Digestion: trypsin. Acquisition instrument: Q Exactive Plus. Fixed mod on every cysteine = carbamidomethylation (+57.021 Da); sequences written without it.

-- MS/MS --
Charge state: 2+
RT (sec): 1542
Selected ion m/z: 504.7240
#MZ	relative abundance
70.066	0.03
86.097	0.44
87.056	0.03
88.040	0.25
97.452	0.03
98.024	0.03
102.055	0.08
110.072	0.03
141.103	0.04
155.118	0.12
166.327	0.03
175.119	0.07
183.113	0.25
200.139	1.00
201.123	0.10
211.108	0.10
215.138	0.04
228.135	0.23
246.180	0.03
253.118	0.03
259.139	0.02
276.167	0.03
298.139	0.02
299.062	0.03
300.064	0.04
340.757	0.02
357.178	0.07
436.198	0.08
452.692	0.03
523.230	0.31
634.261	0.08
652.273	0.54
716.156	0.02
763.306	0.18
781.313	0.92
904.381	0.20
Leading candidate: NLEEGGSM[+15.9949]R (confident)
Formula: C38H65N13O17S; Theoretical neutral mass: 1007.4342 Da; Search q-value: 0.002; Precursor neutral mass: 1007.433 Da
Fragment ions:
200.14,a2
781.31,y7
652.27,y6
86.10,immonium L/I
523.23,y5
228.14,b2
763.31,y7-H2O
211.11,b2-NH3
634.26,y6-H2O
102.06,immonium E
175.12,y1
357.18,b3
87.06,a1